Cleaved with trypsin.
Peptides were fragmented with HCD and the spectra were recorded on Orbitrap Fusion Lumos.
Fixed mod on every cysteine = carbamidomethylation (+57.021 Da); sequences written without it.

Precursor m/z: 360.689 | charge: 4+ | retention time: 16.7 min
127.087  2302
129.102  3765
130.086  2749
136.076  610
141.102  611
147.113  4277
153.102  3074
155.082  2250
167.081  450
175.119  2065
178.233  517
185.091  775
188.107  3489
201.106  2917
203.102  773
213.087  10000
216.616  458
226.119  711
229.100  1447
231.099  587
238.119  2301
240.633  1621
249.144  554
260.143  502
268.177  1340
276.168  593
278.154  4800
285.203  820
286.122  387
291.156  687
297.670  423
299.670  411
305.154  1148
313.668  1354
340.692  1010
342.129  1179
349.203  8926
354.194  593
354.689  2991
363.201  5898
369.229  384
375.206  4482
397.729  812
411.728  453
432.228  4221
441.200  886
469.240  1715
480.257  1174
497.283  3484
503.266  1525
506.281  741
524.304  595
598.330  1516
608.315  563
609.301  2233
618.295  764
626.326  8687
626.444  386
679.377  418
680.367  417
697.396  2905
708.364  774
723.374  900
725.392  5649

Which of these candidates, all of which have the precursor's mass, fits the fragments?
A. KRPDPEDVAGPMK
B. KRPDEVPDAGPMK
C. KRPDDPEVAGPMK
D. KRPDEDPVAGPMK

B. Ion types: b and y; matched: 13 for A, 17 for B, 11 for C and 13 for D.

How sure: high
Ion assignments:
127.087  int(GP-CO)
129.102  y1-H2O
130.086  y1-NH3
147.113  y1
155.082  int(GP)
185.091  int(PD-CO)
188.107  y3++
201.106  int(PM-CO)
213.087  int(PD)
216.616  y4++
226.119  int(AGP)
229.100  int(PM)
240.633  b4-NH3++
249.144  b4++
260.143  y2-H2O
268.177  b2-NH3
278.154  y2
285.203  b2
286.122  int(GPM)
305.154  b5-NH3++
313.668  b5++
342.129  int(PDE)
354.194  b6-H2O++
354.689  b6-NH3++
363.201  b6++
375.206  y3
411.728  b7++
432.228  y4
441.200  int(PDEV)
469.240  b8++
480.257  b4-NH3
497.283  b4
503.266  y5
598.330  a5
608.315  b5-H2O
609.301  b5-NH3
618.295  y6
626.326  b5
697.396  a6
708.364  b6-NH3
725.392  b6